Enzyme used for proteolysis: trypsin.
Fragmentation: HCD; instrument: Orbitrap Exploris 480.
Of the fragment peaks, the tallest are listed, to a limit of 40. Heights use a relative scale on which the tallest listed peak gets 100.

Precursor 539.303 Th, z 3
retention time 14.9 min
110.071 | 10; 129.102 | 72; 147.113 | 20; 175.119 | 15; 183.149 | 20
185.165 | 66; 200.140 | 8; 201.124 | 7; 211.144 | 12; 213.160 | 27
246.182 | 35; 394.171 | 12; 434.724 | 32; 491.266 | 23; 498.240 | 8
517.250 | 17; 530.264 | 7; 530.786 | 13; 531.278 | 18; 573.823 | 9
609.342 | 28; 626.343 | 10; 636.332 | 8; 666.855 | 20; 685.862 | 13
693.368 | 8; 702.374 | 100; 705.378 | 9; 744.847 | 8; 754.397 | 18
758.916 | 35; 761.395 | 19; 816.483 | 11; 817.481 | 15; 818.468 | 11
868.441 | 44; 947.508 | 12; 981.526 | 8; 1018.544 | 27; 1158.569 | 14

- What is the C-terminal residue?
  Lysine [K].

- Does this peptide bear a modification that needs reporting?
  No, nothing to report.

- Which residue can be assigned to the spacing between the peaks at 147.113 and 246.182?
  Gap: 99.069 | Match: valine (V) | Residue mass: 99.068

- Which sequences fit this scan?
  VLADAKAEIEKSDVK [0.99]

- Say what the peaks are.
  - 147.113: y1
- 246.182: y2
- 705.378: y6
- 818.468: y7
- 947.508: y8
- 1018.544: y9
- 573.823: y10 2+
- 609.342: y11 2+
- 666.855: y12 2+
- 702.374: y13 2+
- 758.916: y14 2+
- 213.160: b2
- 685.862: b13 2+
- 129.102: y1-H2O
- 693.368: y13-H2O 2+
- 185.165: a2
- 200.140: internal AK

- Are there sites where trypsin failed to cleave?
  2; cleavage was missed after K6 and K11.

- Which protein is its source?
  Probable translation initiation factor IF-2 (infB, Q6M0I6, Methanococcus maripaludis), residues 417 to 431.